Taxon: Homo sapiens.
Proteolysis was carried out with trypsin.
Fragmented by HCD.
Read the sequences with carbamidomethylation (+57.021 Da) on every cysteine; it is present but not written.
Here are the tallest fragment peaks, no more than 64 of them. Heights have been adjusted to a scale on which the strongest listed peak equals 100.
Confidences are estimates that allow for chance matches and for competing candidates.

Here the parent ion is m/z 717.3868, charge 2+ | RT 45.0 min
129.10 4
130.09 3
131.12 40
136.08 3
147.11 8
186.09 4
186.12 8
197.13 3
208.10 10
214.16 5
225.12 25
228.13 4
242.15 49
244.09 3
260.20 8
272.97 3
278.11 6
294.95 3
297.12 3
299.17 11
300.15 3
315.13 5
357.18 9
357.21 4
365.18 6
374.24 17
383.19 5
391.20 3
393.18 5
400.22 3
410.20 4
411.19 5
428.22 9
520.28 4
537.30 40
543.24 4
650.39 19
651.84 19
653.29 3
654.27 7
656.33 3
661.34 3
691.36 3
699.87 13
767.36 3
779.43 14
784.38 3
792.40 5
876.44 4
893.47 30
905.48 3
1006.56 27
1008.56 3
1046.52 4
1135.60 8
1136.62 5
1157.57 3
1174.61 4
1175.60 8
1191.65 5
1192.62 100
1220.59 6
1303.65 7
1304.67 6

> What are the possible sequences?
LQGQ[Deamidated]LNEIYNLK - very strong, 99%

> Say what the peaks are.
129.10 (y1-18), 130.09 (y1-17), 136.08 (imm. Y), 147.11 (y1), 186.09 (internal-QG), 214.16 (a2), 225.12 (b2-17), 228.13 (internal-LN), 242.15 (b2), 244.09 (internal-NE), 260.20 (y2), 278.11 (internal-YN), 299.17 (b3), 300.15 (internal-GQ[Deamidated]L), 315.13 (internal-QGQ[Deamidated]), 357.18 (internal-Q[Deamidated]LN), 357.21 (y3-17), 374.24 (y3), 391.20 (internal-IYN), 400.22 (a4), 410.20 (b4-18), 411.19 (b4-17), 428.22 (b4), 520.28 (y4-17), 537.30 (y4), 650.39 (y5), 651.84 (y11-18^2), 767.36 (b7-17), 779.43 (y6), 784.38 (b7), 893.47 (y7), 1006.56 (y8), 1135.60 (y9), 1174.61 (y10-18), 1175.60 (y10-17), 1192.62 (y10), 1303.65 (y11-17)